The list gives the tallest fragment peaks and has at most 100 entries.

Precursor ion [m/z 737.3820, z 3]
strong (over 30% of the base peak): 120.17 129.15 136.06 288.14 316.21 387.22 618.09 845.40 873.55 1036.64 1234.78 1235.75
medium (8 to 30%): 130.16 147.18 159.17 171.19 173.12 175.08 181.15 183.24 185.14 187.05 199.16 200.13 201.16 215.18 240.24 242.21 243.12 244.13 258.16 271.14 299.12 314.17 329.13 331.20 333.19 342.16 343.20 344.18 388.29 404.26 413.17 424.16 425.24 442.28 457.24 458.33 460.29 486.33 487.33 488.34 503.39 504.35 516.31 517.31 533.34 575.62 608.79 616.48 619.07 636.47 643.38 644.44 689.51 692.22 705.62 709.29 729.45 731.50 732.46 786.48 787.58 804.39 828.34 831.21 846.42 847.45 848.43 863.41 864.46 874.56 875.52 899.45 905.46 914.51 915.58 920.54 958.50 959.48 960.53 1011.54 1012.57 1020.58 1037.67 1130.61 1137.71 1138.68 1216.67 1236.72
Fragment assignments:
- imm. F, 120.17
- y1-H2O+, 129.15
- imm. Y, 136.06
- y1+, 147.18
- b2-NH3+, 316.21
- b2+, 333.19
- b3-NH3+, 387.22
- y3+, 388.29
- b3+, 404.26
- y4-NH3+, 486.33
- y4+, 503.39
- b4+, 533.34
- y5+, 616.48
- y11++, 618.09
- y6+, 729.45
- y7+, 786.48
- y7+ 13C, 787.58
- b7-H2O+ or b15-H2O++, 845.40
- b7+, 863.41
- b7+ 13C, 864.46
- y8+, 873.55
- y8+ 13C, 874.56
- b8-H2O+, 958.50
- y9+, 1036.64
- y9+ 13C, 1037.67
- y10+, 1137.71
- y10+ 13C, 1138.68
- y11+, 1234.78
- y11+ 13C, 1235.75
Possible identities:
1. [+57.0215]-QFAEQSDIPTYSGLLDLKK 0.80
Observed mass: 2209.124 Da

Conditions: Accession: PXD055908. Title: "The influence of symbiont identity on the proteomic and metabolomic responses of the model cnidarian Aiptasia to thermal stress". The sample was sourced from Exaiptasia diaphana. Sample details: material: host tissue fraction (symbionts removed). Digestion protease: trypsin. The measurements used Orbitrap Fusion Lumos as the mass spectrometer and HCD for fragmentation. Fragment masses are of low resolution, good to about 0.5 m/z.